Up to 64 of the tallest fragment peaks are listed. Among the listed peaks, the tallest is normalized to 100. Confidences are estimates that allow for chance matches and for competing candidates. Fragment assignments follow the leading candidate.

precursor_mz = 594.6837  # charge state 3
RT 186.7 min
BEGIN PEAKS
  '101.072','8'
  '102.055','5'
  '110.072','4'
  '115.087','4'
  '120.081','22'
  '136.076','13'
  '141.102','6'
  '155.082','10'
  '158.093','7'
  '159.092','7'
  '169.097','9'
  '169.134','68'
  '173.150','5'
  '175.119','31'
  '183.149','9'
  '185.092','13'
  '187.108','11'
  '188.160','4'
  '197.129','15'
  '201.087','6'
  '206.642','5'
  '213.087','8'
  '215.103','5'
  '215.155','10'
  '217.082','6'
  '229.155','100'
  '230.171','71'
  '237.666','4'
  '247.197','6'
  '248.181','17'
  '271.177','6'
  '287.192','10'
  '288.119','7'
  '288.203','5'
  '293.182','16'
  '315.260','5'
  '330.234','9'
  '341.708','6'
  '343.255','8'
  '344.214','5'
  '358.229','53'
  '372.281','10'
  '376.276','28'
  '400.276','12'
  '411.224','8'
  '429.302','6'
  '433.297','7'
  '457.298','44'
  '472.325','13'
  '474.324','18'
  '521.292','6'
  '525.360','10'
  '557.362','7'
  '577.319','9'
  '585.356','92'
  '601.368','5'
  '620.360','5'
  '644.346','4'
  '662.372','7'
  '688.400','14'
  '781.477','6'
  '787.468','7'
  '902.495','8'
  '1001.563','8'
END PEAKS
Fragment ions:
| m/z | ion |
|---|---|
| 101.072 | Imm-Q |
| 102.055 | Imm-E |
| 158.093 | y1-NH3 |
| 175.119 | y1 |
| 230.171 | intact tag |
| 271.177 | y2-NH3 |
| 288.119 | int(SEA) |
| 288.203 | y2 |
| 330.234 | a1 |
| 358.229 | b1 |
| 411.224 | int(PVVD) |
| 429.302 | a2 |
| 457.298 | b2 |
| 472.325 | y4 |
| 557.362 | a3 |
| 585.356 | b3 |
| 601.368 | y5 |
| 688.400 | y6 |
| 781.477 | b5 |
| 787.468 | y7 |
| 902.495 | y8 |
| 1001.563 | y9 |
Leading candidate: [+229.1629]-QVQPVVDVSEAILR
Confidence: almost certain
Lower-ranked matches: none in contention
PTMs: a TMT 6/10/11-plex tag on the N-terminus
Monoisotopic mass: 1781.0250 Da
Mass error: +2.4 ppm
Cleavages seen: 11 of 13
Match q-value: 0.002
Source protein: Ferredoxin--nitrite reductase, chloroplastic (EHUX00137_LOCUS34671, A0A7S3T9R2)
Taxon: Emiliania huxleyi
Precursor neutral mass: 1781.029 Da

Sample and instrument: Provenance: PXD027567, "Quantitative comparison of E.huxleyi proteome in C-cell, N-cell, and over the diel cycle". The specimen is from Emiliania huxleyi. Digestion of the proteins employed trypsin. These are HCD spectra acquired on Q Exactive HF.